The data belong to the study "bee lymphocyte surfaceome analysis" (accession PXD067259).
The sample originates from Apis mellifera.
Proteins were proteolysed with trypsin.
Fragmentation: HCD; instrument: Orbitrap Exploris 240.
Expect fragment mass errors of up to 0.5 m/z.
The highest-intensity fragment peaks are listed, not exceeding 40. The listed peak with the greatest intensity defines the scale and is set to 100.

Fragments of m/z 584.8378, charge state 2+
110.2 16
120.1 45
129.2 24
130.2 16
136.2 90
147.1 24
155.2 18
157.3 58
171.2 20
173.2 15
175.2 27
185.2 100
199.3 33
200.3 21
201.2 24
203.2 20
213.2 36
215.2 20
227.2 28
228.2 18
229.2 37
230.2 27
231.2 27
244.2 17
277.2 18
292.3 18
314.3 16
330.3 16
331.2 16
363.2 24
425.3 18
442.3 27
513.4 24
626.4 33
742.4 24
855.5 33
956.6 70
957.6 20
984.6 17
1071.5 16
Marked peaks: y1 +R 175.2, y4 +PLG 442.3, y5 +A 513.4, y6 +L 626.4, y9 +GGD 855.5, y10 +T 956.6, b2 +IV 213.2, b3 +T 314.3, y1-H2O 157.3, y2-NH3 215.2, y4-NH3 425.3, a2 185.2, y10 isotope 957.6
Rank 1: IVTGGDLAPLGR
Reliability: confident, 99%
PTMs: none
Molecular formula: C51H89N15O16
Theoretical neutral mass: 1167.6612 Da
Error: -0.1 ppm
Intensity explained: 42%
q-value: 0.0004
Protein's organism: Apis mellifera
Neutral mass: 1167.661 Da
Order not shown by the fragments: I1-V2, G4-D6, P9-G11